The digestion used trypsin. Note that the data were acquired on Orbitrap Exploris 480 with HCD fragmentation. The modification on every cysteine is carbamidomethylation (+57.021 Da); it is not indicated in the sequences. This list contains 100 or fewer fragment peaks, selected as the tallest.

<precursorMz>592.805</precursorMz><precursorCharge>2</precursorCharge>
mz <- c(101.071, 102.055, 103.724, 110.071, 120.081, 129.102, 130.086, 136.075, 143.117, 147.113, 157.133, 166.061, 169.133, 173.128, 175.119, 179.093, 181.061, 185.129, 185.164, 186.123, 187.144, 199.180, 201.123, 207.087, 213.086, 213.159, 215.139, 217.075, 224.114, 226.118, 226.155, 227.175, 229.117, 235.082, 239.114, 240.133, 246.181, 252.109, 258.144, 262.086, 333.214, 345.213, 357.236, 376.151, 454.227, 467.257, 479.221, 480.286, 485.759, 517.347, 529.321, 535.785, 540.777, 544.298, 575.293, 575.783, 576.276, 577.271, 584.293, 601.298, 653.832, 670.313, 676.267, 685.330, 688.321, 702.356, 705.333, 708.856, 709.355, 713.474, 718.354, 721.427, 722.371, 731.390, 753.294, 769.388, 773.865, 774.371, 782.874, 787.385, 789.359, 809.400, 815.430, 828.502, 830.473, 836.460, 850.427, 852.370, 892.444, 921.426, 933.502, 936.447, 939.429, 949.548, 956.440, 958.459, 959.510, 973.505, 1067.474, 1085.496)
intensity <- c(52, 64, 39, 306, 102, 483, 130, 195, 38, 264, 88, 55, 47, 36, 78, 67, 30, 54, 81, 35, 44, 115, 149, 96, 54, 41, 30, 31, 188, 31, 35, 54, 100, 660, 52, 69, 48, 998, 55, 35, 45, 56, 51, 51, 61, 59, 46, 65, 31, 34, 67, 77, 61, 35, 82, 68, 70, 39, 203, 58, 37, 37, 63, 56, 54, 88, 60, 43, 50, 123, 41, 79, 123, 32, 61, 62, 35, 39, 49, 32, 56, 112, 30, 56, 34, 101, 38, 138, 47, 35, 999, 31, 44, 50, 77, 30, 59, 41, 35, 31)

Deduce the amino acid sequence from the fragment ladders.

The uncharged mass of the precursor at m/z 592.805 (2+) is 1183.595 Da.

y ions in order from the C-terminus, measured from water plus a proton (19.018):
y1 147.113: +128.095 = K
y2 246.181: +99.068 = V
y3 333.214: +87.033 = S
y4 480.286: +147.072 = F
y6 721.427: +241.141 = possibly L/I + Q (order not shown)
y7 836.460: +115.033 = D
y8 933.502: +97.042 = P
Last y ion to MH+: 251.10 = possibly H + N (order not shown)

b ions read from the N-terminal end; the starting point is a proton (1.007):
b2 252.109: +251.102 = possibly H + N (order not shown)
b(n) 577.271: +325.162 = a stretch of undetermined residues
b(n) 705.333: +128.062 = Q
b(n) 939.429: +234.096 = possibly A + Y, or F + S, or H + P (order not shown)
Interval from the last b ion to the full peptide (MH+ less H2O): 227.16 = possibly K + V (order not shown)

The complement of y 721.427 lies 113.09 from b 577.271: L/I

From these steps alone: [gap 251.102]PDLQFSVK. L is written for L/I.

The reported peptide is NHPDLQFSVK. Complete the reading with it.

Gap 251.102 -> NH (251.102)
Calculated mass 1183.599 Da; observed 1183.595 Da.

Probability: 99%
Peak identities:
147.113,y1
246.181,y2
333.214,y3
480.286,y4
721.427,y6
836.460,y7
933.502,y8
467.257,y8^2
535.785,y9^2
252.109,b2
577.271,b5
705.333,b6
939.429,b8
129.102,y1-18
130.086,y1-17
235.082,b2-17
921.426,b8-18
224.114,a2
584.293,precursor-17^2
201.123,int(DL-28)
213.086,int(PD)
229.117,int(DL)
454.227,int(PDLQ)
601.298,int(PDLQF)
101.071,Imm-Q
110.071,Imm-H
120.081,Imm-F